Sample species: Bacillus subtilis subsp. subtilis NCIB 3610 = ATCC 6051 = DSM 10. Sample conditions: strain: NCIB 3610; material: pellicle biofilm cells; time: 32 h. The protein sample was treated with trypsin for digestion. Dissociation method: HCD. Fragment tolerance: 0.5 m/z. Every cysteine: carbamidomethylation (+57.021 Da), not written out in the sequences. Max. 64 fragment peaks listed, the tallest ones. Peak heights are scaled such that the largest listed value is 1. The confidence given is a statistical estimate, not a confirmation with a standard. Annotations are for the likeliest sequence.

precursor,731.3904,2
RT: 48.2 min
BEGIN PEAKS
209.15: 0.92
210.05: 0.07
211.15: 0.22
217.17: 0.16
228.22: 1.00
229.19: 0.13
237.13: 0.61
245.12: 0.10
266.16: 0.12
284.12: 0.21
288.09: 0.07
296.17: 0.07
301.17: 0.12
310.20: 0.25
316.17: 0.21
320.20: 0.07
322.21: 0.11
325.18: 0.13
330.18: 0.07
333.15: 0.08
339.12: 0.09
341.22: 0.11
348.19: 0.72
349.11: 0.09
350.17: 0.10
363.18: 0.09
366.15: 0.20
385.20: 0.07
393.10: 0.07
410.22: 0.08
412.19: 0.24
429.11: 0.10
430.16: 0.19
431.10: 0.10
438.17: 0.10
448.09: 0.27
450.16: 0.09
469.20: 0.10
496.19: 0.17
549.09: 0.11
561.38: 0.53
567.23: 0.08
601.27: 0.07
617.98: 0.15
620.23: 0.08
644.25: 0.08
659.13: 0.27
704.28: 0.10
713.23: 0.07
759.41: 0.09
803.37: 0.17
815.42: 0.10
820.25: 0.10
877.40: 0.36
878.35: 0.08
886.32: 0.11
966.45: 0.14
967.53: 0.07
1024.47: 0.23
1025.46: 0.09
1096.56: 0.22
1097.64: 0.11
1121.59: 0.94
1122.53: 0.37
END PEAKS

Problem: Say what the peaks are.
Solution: 211.15 = b2-NH3; 228.22 = b2; 245.12 = y2-NH3; 341.22 = b3; 363.18 = y3; 410.22 = a4; 438.17 = b4; 561.38 = y10^2; 567.23 = b5-H2O; 617.98 = y11^2; 620.23 = y5; 803.37 = y7-NH3; 820.25 = y7; 877.40 = y8; 878.35 = y8 13C; 1024.47 = y9; 1025.46 = y9 13C; 1121.59 = y10; 1122.53 = y10 13C

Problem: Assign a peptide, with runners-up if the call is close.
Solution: LNLPFGSLQETSR - near certain

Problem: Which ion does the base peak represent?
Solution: m/z 228.22 is identified as b2, representing the first 2 residues (LN), charge 1+.

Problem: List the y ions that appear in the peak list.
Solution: y3, y5, y7, y8, y9, y10 and y11.

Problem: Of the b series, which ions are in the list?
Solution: b2, b3 and b4.

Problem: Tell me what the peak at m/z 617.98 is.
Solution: m/z 617.98 is assigned as y11^2, that is, the last 11 residues (LPFGSLQETSR), charge 2+.